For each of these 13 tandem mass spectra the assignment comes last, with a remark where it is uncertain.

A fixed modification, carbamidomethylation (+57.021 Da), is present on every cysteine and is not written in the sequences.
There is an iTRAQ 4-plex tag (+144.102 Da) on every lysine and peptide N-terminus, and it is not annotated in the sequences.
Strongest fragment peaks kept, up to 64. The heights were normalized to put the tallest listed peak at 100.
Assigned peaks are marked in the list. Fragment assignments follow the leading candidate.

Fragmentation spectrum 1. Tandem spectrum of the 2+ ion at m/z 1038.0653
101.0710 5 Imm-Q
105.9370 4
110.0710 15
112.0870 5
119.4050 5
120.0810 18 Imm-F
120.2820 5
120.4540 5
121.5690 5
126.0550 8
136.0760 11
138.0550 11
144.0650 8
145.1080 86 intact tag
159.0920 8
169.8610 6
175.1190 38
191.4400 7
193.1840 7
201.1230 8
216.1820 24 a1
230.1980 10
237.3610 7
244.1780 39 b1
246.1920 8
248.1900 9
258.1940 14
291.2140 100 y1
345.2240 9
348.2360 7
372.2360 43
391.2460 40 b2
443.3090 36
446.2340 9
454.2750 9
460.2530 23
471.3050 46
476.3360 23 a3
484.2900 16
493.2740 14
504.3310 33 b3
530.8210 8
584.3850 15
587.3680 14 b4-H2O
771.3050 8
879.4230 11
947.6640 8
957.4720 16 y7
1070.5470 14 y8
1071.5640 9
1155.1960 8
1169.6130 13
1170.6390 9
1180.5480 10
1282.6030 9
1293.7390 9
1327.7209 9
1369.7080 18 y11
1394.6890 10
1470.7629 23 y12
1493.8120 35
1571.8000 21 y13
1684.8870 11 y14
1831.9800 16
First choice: VFLTTAEVISQQVSDK with a sodium ion in place of a proton (+21.982 Da); the site is not settled 0.90

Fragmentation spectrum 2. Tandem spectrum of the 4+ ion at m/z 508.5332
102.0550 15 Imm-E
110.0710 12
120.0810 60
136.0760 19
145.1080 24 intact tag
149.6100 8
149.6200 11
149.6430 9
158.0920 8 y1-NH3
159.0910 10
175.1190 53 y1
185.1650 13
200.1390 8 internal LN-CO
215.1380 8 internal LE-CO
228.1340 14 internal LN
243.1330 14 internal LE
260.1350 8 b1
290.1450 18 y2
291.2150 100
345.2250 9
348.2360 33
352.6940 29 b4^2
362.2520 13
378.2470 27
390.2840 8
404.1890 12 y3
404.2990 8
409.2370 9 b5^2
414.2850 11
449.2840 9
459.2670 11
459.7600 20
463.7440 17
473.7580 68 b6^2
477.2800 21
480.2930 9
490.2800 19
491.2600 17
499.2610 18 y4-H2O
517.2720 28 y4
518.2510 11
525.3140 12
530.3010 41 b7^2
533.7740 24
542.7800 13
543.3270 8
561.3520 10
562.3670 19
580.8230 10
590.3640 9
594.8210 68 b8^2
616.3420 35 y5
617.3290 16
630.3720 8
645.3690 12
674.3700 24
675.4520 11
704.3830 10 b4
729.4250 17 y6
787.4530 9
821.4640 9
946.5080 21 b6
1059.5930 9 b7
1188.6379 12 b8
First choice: DKGDLELEIIVLNDR as its M+1 isotope 0.65

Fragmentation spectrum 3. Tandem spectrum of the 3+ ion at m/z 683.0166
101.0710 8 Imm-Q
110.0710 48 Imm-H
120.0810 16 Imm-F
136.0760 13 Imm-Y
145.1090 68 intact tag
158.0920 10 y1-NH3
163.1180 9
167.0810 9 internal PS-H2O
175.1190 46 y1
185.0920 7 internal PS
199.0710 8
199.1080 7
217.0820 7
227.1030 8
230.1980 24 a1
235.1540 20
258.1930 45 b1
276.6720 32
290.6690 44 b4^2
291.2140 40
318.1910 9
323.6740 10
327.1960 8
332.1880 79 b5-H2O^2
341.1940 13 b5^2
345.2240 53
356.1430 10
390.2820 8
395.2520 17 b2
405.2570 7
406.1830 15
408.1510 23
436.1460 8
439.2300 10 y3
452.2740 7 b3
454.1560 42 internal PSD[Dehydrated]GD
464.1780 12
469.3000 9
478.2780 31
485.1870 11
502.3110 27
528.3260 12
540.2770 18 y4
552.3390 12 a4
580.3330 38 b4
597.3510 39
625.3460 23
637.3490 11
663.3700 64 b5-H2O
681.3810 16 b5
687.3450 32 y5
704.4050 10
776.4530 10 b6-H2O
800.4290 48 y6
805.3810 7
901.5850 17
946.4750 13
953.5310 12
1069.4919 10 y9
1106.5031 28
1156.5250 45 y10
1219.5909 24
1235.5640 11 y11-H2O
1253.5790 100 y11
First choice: IHGQTIPSD[Dehydrated]GDIFTYTR 0.40 or IHGQTIPSDGD[Dehydrated]IFTYTR 0.40 or IHGQTIPS[Dehydrated]DGDIFTYTR 0.10
The fragments leave the site open.

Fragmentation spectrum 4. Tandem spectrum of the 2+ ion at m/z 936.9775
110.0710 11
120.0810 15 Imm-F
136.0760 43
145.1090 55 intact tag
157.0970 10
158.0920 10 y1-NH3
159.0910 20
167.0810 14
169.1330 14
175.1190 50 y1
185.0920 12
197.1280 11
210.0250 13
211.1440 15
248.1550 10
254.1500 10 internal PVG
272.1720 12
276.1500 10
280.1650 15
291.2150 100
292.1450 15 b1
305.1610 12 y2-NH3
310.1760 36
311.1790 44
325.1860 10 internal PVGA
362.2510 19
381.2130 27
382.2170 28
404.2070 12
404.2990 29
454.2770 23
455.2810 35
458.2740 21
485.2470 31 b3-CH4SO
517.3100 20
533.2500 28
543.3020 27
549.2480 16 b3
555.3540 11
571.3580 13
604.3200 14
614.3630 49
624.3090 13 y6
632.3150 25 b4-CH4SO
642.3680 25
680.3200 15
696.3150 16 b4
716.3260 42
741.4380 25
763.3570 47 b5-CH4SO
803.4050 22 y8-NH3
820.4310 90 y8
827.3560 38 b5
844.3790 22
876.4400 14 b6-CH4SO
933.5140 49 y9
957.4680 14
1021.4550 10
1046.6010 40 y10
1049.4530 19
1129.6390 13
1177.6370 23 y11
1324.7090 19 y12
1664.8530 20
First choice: M[Oxidation]QEFMILPVGASSFR 0.95

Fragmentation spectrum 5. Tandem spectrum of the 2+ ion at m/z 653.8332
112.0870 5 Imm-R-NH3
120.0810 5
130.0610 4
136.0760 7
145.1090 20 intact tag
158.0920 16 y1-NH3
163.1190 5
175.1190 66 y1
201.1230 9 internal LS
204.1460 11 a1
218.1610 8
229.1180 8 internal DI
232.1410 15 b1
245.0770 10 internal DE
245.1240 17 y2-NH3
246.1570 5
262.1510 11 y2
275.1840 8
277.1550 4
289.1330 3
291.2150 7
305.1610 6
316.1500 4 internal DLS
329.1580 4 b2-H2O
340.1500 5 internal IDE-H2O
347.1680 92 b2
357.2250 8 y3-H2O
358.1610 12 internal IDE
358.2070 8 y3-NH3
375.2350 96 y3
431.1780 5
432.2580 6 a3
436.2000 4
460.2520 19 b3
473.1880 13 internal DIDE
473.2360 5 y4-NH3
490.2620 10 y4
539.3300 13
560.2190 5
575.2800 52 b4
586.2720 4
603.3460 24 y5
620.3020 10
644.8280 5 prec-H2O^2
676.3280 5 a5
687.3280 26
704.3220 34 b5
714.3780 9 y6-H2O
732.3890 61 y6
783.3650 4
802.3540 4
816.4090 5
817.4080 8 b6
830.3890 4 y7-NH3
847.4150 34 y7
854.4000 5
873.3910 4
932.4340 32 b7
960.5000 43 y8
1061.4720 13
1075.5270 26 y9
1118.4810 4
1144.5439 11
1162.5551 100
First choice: SDIDELDLSR 0.99

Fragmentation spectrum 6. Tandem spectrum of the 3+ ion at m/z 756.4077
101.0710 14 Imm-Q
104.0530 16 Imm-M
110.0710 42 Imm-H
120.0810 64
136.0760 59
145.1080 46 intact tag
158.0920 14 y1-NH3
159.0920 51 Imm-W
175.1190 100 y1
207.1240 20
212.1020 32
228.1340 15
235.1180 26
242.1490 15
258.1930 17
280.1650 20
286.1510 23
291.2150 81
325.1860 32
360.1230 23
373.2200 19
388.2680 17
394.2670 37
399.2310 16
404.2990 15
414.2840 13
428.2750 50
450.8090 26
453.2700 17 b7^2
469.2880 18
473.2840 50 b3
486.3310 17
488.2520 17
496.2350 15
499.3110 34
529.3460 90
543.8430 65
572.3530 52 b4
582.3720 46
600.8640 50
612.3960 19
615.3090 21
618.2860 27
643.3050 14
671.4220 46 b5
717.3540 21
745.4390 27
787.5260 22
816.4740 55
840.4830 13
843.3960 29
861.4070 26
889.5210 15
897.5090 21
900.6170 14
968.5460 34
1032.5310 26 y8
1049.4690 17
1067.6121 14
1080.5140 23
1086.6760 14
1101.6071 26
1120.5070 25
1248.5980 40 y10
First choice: TVQVVPHITDAIQEWVMR as its M+1 isotope 0.85

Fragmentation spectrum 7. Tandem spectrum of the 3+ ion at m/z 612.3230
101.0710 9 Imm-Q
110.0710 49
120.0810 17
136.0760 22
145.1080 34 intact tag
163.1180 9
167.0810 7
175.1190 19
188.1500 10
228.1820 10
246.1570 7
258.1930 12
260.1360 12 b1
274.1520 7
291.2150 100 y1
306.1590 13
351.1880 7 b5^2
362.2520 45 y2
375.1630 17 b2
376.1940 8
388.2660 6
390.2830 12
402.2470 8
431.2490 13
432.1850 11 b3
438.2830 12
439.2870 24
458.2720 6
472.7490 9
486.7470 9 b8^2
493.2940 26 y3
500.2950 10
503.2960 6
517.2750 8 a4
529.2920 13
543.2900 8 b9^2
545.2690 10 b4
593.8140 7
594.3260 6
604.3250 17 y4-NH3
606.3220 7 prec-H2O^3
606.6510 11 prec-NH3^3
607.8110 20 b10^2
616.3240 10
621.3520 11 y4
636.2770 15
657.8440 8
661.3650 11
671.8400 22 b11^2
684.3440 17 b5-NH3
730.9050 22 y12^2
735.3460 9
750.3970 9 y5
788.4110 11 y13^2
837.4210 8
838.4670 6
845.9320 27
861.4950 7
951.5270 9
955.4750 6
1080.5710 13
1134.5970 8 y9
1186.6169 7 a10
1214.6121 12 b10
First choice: DN[Deamidated]GIRPSSLEQMAK 0.99

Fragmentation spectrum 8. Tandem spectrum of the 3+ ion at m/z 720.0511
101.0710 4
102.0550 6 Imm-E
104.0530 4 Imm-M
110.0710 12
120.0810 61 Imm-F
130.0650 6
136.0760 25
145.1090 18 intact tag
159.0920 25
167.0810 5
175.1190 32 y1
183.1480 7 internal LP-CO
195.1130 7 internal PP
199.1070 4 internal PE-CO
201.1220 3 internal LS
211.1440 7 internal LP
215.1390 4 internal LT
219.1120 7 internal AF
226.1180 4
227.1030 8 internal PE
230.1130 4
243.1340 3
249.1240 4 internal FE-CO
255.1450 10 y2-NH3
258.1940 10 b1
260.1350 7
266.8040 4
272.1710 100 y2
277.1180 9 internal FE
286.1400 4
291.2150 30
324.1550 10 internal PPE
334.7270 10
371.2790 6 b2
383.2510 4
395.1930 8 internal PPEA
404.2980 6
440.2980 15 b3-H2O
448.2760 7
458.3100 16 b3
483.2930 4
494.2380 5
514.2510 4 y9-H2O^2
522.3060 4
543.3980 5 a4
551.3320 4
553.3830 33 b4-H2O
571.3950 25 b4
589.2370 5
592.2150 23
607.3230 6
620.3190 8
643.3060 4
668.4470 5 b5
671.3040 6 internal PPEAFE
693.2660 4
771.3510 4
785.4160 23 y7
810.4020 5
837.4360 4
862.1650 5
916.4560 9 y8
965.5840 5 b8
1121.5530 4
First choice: LLSLPPEAFEMPLTSDPR as its M+1 isotope 0.99

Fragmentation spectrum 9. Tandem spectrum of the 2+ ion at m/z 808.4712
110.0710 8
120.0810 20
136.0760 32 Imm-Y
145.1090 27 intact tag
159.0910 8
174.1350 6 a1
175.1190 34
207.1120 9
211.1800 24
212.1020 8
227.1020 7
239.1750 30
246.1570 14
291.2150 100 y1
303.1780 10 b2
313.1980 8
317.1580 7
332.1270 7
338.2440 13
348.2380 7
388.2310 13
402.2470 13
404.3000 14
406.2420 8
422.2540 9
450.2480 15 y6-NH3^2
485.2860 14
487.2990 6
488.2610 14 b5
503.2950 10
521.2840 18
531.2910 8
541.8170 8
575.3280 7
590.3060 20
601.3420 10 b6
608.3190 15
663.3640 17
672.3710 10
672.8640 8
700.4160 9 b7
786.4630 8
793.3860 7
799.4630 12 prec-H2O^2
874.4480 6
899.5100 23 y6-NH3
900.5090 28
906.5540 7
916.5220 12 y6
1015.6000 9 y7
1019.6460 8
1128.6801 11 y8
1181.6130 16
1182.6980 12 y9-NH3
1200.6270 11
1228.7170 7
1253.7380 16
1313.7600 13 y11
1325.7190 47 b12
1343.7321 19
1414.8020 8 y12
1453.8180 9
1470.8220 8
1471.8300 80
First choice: GTGGALVLVLYDK with a sodium ion in place of a proton (+21.982 Da) (unlocalised) 0.90

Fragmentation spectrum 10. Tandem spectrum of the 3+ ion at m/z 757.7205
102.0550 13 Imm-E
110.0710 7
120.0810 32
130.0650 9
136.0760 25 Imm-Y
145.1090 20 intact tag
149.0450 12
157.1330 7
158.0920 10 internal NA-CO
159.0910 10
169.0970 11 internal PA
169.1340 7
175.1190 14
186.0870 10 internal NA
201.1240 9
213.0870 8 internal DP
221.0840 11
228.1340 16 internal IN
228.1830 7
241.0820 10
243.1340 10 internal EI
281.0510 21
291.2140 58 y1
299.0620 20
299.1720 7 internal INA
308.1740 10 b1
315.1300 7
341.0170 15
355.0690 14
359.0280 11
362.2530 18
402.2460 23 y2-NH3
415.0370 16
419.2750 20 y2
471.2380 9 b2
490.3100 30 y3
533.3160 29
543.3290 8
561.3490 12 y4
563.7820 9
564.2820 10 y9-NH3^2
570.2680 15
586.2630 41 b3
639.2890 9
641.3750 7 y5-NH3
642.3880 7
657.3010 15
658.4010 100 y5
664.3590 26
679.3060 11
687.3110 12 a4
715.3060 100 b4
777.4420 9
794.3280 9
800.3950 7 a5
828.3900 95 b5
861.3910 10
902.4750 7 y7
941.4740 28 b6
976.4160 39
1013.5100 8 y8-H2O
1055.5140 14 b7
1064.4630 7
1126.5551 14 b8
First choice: YYDEIINALEEDPAAQK as its M+1 isotope 0.99

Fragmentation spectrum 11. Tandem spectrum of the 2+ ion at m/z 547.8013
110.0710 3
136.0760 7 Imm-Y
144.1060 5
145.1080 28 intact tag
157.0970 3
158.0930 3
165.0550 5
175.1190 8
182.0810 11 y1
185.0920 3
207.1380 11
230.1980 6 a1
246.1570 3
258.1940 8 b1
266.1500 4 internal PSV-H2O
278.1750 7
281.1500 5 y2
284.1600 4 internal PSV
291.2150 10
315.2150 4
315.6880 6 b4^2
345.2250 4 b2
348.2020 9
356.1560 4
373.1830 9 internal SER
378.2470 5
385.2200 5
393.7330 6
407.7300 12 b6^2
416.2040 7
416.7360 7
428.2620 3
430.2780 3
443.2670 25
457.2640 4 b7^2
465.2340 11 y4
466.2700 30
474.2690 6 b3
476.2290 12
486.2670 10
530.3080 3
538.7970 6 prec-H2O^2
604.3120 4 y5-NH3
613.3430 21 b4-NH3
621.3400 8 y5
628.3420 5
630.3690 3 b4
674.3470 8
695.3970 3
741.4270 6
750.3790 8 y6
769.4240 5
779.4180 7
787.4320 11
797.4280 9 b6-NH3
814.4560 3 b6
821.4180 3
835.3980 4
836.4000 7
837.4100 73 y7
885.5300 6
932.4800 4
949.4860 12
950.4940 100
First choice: ISERPSVY 0.98

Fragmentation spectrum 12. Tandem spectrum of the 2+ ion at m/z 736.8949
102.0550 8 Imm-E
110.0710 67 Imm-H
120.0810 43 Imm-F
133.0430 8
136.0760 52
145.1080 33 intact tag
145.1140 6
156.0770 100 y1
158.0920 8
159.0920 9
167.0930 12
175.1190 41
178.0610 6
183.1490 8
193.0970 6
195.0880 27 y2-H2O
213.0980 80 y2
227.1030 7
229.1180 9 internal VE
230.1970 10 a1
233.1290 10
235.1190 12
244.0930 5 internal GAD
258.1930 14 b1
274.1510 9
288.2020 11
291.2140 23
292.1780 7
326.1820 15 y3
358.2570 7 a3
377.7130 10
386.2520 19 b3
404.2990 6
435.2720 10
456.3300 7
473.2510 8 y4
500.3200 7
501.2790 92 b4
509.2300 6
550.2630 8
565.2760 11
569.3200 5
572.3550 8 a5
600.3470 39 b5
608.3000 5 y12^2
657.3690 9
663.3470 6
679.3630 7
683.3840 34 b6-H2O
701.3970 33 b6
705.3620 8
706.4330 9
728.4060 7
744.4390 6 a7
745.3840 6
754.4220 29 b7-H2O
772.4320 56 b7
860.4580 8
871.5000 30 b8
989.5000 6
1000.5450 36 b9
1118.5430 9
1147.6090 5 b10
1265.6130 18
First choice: LGADVTAVEFLGH 0.99

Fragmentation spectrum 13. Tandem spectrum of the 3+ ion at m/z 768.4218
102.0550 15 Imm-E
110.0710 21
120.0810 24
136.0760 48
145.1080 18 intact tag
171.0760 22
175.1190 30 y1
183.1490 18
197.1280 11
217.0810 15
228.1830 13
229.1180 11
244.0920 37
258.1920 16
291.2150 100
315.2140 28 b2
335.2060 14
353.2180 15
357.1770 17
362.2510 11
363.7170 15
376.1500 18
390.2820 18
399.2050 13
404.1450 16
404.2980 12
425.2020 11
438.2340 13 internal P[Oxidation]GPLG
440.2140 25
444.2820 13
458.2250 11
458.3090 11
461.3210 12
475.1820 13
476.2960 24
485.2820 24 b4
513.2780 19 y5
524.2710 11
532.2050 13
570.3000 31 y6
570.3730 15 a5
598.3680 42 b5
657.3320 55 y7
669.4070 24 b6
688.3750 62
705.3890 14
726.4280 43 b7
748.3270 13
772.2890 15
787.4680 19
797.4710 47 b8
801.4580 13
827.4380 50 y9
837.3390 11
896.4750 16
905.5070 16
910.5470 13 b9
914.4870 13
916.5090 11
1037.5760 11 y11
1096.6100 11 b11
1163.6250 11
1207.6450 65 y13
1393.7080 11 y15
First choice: GLP[Oxidation]GIAGALGEP[Oxidation]GPLGISGPP[Oxidation]GAR 0.70

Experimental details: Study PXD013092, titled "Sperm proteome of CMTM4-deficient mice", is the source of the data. The sample derives from Mus musculus. For digestion, trypsin was used. The data come from Q Exactive.